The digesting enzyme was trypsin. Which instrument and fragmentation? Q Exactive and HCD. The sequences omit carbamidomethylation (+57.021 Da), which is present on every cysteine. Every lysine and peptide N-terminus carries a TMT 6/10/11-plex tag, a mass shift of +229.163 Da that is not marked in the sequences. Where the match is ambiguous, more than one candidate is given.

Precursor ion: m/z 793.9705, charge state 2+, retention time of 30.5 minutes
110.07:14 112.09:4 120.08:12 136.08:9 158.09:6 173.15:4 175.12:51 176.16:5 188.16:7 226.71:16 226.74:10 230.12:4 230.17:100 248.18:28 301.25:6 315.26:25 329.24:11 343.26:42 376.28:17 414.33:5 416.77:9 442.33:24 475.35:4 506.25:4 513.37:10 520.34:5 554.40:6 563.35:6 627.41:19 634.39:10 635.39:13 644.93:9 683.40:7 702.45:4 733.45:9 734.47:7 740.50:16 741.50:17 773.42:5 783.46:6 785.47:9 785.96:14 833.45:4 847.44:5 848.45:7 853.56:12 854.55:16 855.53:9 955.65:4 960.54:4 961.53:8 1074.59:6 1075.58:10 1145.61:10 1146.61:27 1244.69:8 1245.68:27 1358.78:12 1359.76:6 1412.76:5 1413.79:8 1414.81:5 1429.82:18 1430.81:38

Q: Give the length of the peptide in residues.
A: It has 13 residues.

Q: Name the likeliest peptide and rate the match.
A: LVANLITQSGADR
Match probability: 99%

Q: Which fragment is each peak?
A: 112.09 imm R-NH3; 158.09 y(1)-NH3+; 175.12 y(1)+; 230.17 whole tag; 315.26 a(1)+; 343.26 b(1)+; 414.33 a(2)+; 442.33 b(2)+; 513.37 b(3)+; 627.41 b(4)+; 740.50 b(5)+; 785.47 precursor-NH3++; 785.96 precursor-NH3++ M+1; 847.44 y(8)+; 960.54 y(9)+; 1074.59 y(10)+; 1145.61 y(11)+; 1244.69 y(12)+

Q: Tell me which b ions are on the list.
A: b1, b2, b3, b4 and b5.

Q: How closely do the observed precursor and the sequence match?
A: With a calculated m/z of 793.9568, the error comes to +17.2 ppm.

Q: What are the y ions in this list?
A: y1, y8, y9, y10, y11 and y12.

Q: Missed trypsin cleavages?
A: Missed sites: 0.